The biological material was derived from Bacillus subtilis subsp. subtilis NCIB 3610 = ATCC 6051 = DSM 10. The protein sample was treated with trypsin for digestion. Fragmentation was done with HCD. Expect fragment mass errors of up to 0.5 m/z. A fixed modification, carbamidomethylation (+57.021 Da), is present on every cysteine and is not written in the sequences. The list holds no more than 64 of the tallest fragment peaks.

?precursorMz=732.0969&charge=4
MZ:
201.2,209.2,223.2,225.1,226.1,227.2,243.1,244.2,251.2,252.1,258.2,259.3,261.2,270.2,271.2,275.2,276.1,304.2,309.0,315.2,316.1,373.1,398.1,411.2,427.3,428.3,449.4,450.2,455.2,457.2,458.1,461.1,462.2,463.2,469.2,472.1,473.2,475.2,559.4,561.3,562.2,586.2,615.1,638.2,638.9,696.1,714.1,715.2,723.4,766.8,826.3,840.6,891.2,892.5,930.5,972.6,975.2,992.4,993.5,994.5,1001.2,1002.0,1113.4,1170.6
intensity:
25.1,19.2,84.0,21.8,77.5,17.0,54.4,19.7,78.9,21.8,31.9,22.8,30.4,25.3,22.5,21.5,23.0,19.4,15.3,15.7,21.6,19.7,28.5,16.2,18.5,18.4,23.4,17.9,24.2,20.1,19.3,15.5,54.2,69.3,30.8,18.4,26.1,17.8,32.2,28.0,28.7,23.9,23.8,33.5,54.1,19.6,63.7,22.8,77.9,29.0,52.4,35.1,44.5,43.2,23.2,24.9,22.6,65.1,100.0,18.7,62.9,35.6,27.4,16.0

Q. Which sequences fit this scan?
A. HLAQHNSHGYTFAADVSSQEETSPRR (confidence 99%)

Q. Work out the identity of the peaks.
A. 223.2 = a(2), 251.2 = b(2), 226.1 = b(4)^2, 463.2 = b(8)^2, 1001.2 = y(18)^2, 826.3 = y(22)^3 or b(15)^2, 891.2 = y(16)^2, 892.5 = y(24)^3, 840.6 = y(15)^2, 258.2 = y(4)^2, 766.8 = y(14)^2, 1113.4 = y(20)^2, 972.6 = y(17)^2, 696.1 = y(12)^2, 304.2 = b(3)-H2O, 411.2 = y(3)-NH3, 309.0 = y(5)^2